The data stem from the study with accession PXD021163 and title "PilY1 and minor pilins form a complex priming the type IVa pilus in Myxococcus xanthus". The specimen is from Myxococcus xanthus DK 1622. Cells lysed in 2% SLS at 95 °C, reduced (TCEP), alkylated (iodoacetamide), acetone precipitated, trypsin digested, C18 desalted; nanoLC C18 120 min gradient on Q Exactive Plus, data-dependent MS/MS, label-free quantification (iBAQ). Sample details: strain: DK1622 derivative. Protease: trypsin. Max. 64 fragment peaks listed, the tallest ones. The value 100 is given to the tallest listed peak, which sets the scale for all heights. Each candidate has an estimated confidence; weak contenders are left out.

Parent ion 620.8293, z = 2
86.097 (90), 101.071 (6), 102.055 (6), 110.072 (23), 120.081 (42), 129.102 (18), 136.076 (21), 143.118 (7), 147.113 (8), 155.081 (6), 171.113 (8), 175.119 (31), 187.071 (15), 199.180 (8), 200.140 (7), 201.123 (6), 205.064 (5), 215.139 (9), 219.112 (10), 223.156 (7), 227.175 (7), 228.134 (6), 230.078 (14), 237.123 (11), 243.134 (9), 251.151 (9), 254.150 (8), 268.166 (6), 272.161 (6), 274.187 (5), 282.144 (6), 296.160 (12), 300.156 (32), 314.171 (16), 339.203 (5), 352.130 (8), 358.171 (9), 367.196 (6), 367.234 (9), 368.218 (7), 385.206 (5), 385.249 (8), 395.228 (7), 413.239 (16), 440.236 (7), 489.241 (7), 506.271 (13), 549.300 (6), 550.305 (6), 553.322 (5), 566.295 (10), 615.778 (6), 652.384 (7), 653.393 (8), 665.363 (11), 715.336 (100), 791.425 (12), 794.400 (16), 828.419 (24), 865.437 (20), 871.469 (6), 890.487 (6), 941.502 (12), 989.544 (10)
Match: EGLLLPEGQER
Reliability: confident
Also possible: none found
Modified residues: none; Error: -1.5 ppm; Protein match: Polyketide synthase type I (MXAN_4526, Q1D3S9); Location: 1006-1016; Residues the ladder does not order: E1-G2, P6-E7, G8-E10
Identified fragments: imm(L/I) (86.10); imm(Q) (101.07); a1 (102.06); internal-GL-CO (143.12); internal-GL (171.11); y1 (175.12); b2 (187.07); internal-LL-CO (199.18); internal-LL (227.18); a3 (272.16); b3-H2O (282.14); b3 (300.16); y6++ (358.17); b4-H2O (395.23); b4 (413.24); y4 (489.24); y6 (715.34); b8-H2O (791.43); y7 (828.42); y8 (941.50)
Probable co-eluting peptide: GGDFAEVYVER, charge 2, m/z 621.29; its peaks: b3 (230.08); y4 (566.30); y5 (665.36); y6 (794.40); y7 (865.44)